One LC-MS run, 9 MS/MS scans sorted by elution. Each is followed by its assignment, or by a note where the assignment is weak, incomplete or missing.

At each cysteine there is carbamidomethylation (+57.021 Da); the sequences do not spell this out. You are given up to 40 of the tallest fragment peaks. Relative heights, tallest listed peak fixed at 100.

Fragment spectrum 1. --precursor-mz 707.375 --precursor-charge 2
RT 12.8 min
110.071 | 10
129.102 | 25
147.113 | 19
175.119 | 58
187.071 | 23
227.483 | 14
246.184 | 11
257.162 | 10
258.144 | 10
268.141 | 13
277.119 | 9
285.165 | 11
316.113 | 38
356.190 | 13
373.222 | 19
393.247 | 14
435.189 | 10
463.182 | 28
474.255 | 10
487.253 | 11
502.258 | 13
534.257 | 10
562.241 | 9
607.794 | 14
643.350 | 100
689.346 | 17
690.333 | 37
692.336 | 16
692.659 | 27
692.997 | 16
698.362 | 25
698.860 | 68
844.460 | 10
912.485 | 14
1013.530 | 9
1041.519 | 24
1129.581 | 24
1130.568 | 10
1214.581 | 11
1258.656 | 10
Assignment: RAQVLGASEEPTR
Match probability: 60%
Other possibilities: RQAVLGASEEPTR 30%
Peaks accounted for, taking the likeliest candidate:
175.119: y1
373.222: y3
502.258: y4
912.485: b9
1041.519: b10
356.190: y3-NH3
1013.530: a10
698.362: prec-H2O²⁺
698.860: prec-NH3²⁺

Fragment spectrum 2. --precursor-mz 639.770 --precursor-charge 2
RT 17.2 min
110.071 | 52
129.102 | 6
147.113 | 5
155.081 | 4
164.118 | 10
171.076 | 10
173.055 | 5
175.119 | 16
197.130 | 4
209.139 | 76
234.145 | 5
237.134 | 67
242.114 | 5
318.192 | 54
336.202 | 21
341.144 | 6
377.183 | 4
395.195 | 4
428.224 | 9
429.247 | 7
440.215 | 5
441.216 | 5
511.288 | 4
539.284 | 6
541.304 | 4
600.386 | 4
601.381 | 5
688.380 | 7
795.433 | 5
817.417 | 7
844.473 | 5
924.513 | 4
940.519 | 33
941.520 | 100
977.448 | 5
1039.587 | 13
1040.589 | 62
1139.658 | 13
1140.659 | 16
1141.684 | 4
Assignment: GDECEFLGHSK
Match probability: 90%
Formula: C53H79N15O20S
Calculated monoisotopic mass: 1277.5347 Da
Intensity explained: 16%
Stretches of unproven order: G1-D2, G8-H9
Peaks accounted for:
147.113: y1
234.145: y2
428.224: y4
541.304: y5
688.380: y6
817.417: y7
977.448: y8
173.055: b2
129.102: y1-H2O
110.071: H immonium

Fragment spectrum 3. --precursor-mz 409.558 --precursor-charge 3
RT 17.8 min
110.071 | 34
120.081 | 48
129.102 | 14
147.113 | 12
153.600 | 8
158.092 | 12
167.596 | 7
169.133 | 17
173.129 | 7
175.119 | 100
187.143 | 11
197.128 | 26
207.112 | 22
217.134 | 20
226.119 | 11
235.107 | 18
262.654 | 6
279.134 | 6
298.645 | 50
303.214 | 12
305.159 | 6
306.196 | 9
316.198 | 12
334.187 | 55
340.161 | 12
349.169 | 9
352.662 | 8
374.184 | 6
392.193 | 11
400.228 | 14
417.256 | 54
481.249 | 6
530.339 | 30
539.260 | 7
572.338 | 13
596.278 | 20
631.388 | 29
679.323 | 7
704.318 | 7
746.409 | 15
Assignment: HESGKGTLRNK
Match probability: 95%
Formula: C50H87N19O17
Calculated monoisotopic mass: 1225.6527 Da
Intensity explained: 39%
Stretches of unproven order: H1-K5, R9-N10
Peaks accounted for:
147.113: y1
417.256: y3
530.339: y4
631.388: y5
316.198: y5²⁺
539.260: b5
596.278: b6
298.645: b6²⁺
349.169: b7²⁺
129.102: y1-H2O
400.228: y3-NH3
679.323: b7-H2O
340.161: b7-H2O²⁺
110.071: H immonium

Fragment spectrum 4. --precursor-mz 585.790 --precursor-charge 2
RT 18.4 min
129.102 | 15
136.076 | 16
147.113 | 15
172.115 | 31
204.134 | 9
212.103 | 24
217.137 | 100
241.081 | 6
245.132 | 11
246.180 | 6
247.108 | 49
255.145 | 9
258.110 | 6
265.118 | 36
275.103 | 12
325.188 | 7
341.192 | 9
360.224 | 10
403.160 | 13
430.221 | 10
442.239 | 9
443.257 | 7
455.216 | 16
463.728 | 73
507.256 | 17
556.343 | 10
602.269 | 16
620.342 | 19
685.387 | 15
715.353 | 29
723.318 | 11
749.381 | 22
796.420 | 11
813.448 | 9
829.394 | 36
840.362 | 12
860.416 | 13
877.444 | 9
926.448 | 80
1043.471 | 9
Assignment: MIPNLCTHGK
Match probability: 99%
Formula: C49H83N15O14S2
Calculated monoisotopic mass: 1169.5685 Da
Intensity explained: 56%
Stretches of unproven order: M1-I2
Peaks accounted for:
147.113: y1
204.134: y2
341.192: y3
442.239: y4
602.269: y5
715.353: y6
829.394: y7
926.448: y8
463.728: y8²⁺
245.132: b2
129.102: y1-H2O
455.216: y8-NH3²⁺
217.137: a2
212.103: int(PN)
325.188: int(IPN)
723.318: int(PNLCTH)

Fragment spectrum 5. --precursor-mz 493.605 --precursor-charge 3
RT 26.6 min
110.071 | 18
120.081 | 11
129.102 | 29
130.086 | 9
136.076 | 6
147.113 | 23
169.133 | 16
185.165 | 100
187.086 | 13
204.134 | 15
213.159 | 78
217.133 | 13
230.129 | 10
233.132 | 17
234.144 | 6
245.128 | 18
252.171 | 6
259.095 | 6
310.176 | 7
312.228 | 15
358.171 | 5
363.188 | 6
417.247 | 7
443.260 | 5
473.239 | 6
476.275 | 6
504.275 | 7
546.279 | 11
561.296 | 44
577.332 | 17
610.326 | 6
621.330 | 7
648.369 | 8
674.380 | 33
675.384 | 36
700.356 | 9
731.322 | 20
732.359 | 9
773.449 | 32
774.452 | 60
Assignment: KFAQEQVAPFVSK
Match probability: 90%
Formula: C69H107N17O19
Calculated monoisotopic mass: 1477.7929 Da
Intensity explained: 16%
Stretches of unproven order: K1-Q6, P9-V11
Peaks accounted for:
147.113: y1
234.144: y2
577.332: y5
648.369: y6
732.359: b6
129.102: y1-H2O
130.086: y1-NH3
358.171: b6-NH3²⁺
120.081: F immonium
Likely co-fragmented peptide: LVVLGSGGVGK/2 at m/z 493.30, with y2 204.134, b2 213.159, b3 312.228, y5 417.247, y6 504.275, y7 561.296, y8 674.380, y9 773.449

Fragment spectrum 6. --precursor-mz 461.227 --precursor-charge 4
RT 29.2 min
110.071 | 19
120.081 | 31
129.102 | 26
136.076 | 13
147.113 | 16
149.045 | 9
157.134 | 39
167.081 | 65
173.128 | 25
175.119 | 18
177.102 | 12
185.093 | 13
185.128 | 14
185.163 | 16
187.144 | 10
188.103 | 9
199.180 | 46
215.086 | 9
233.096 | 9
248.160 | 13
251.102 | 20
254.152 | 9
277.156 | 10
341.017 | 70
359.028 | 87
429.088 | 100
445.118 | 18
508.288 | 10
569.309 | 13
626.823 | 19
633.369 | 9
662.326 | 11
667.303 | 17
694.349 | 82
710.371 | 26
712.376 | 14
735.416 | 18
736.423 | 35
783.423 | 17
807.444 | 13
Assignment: EMETVDFKDKLEETK
Match probability: 90%
Formula: C79H128N18O30S
Calculated monoisotopic mass: 1840.8764 Da
Intensity explained: 13%
Stretches of unproven order: E1-V5, F7-E13
Peaks accounted for:
147.113: y1
248.160: y2
569.309: y9²⁺
626.823: y10²⁺
129.102: y1-H2O
233.096: a2
120.081: F immonium

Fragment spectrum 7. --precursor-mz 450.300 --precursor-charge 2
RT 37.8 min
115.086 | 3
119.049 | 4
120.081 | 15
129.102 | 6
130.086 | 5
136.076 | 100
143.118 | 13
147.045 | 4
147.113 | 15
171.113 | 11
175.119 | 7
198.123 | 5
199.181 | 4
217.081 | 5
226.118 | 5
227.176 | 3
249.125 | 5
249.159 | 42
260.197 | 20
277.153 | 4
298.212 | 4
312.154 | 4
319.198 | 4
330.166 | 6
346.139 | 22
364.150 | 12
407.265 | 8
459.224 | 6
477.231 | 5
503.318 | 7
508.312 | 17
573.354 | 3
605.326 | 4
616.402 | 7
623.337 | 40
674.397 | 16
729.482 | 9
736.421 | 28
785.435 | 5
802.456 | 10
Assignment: AVLLALATK
Match probability: 90%
Formula: C42H78N10O11
Calculated monoisotopic mass: 898.5852 Da
Intensity explained: 16%
Stretches of unproven order: A1-V2, A5-L6, A7-T8
Peaks accounted for:
147.113: y1
319.198: y3
503.318: y5
616.402: y6
729.482: y7
171.113: b2
129.102: y1-H2O
130.086: y1-NH3
143.118: a2

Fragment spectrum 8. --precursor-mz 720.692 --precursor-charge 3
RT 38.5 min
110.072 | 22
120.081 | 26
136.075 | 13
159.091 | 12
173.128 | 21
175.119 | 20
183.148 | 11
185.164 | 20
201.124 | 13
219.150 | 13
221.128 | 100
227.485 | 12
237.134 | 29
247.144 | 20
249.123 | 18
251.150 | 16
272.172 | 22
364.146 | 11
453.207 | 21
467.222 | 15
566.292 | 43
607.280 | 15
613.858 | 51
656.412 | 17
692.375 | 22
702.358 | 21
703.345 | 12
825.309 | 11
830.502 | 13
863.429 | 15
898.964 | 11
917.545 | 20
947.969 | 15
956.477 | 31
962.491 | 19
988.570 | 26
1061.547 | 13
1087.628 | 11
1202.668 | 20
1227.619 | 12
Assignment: TFDANTGNHDVASGSTILALR
Match probability: 90%
Formula: C91H146N28O33
Calculated monoisotopic mass: 2159.0607 Da
Intensity explained: 41%
Stretches of unproven order: T1-F2, A4-H9, G14-L20
Peaks accounted for:
175.119: y1
830.502: y8
917.545: y9
988.570: y10
1087.628: y11
1202.668: y12
898.964: y18²⁺
956.477: y19²⁺
249.123: b2
364.146: b3
947.969: y19-NH3²⁺
221.128: a2
110.072: H immonium
120.081: F immonium

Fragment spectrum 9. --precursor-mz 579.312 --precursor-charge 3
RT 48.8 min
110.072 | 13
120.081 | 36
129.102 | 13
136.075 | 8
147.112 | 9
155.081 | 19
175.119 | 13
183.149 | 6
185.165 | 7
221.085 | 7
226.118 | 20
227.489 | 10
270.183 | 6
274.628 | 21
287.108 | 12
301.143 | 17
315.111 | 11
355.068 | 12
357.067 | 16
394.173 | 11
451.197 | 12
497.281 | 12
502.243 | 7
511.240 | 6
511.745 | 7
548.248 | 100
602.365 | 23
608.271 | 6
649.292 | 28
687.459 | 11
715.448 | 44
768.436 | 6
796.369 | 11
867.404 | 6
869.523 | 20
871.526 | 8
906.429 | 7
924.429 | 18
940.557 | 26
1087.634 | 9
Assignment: KGVLFGLPGAFTPGCSK
Match probability: 99%
Formula: C80H126N20O21S
Calculated monoisotopic mass: 1734.9127 Da
Intensity explained: 73%
Stretches of unproven order: K1-G6, C15-S16
Peaks accounted for:
147.112: y1
394.173: y3
451.197: y4
548.248: y5
274.628: y5²⁺
649.292: y6
796.369: y7
867.404: y8
924.429: y9
511.240: y10²⁺
602.365: b6
715.448: b7
869.523: b9
940.557: b10
1087.634: b11
129.102: y1-H2O
502.243: y10-H2O²⁺
155.081: int(PG)
226.118: int(PGA)
270.183: int(GVL)
315.111: int(PGC)
120.081: F immonium
511.745: y10²⁺ iso1

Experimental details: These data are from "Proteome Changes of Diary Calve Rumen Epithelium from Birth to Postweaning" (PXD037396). The sample was obtained from Bos taurus. The study follows how the rumen epithelium of dairy calves changes in protein make-up from birth to after weaning. Male Holstein calves were sampled at day 0, 30, 60 and 90 of age, five per age. Their rumen epithelium was profiled by label-free shotgun proteomics. Sample conditions: strain: Holstein; material: rumen epithelium. The proteins underwent trypsin digestion. Mass spectrometer: Q Exactive HF. Fragmentation method: HCD.